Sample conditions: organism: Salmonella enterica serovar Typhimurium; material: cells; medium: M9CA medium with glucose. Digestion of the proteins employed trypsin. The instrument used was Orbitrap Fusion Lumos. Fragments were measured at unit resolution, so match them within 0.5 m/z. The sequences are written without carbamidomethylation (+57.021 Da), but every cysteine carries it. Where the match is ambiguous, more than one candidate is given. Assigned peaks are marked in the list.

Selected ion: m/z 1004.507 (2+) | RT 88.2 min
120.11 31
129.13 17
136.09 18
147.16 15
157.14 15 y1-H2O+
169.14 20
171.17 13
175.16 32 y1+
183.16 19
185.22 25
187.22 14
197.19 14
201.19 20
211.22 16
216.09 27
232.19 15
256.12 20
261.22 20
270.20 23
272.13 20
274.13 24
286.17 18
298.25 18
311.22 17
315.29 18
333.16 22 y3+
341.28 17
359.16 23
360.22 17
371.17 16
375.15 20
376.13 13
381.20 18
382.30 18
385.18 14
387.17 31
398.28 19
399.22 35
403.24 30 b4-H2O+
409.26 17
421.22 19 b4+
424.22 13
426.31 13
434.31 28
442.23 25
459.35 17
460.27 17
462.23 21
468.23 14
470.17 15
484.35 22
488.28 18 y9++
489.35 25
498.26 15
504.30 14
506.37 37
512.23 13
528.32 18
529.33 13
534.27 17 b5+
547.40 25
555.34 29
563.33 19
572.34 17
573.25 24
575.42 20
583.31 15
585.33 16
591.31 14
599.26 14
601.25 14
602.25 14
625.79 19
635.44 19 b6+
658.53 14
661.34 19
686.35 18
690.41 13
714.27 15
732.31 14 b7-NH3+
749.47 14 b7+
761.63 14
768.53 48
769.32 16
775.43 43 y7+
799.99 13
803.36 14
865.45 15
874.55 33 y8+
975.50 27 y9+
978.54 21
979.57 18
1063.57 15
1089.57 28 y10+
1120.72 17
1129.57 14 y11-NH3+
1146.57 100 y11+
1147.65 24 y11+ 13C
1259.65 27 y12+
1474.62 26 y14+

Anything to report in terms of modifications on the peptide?
None to report.

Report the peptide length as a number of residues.
19 residues in total.

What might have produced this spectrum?
FDSAITNLGNTVTNLNSAR
Chance of being right: 0.99

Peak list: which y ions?
y1, y3, y7, y8, y9, y10, y11, y12 and y14.

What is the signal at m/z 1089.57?
m/z 1089.57 represents y10+, namely the last 10 residues (NTVTNLNSAR), charge 1+.

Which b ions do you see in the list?
b4, b5, b6 and b7.